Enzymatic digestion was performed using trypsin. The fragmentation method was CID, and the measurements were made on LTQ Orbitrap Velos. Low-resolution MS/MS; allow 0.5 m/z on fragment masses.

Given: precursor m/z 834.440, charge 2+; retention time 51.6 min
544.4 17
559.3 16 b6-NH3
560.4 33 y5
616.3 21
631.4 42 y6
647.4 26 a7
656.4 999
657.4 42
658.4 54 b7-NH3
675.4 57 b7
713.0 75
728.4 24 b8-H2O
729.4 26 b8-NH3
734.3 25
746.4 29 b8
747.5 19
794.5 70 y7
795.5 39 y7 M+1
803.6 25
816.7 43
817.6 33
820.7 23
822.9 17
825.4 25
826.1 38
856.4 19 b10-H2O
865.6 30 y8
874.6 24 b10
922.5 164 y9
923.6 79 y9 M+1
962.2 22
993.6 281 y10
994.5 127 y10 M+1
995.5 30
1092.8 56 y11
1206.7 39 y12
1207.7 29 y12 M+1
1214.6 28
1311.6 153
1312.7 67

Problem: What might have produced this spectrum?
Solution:
#1 LSGGFNVAGAYAAQTLK 99%

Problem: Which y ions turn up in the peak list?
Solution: y5, y6, y7, y8, y9, y10, y11 and y12.

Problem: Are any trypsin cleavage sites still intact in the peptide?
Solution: Count: 0.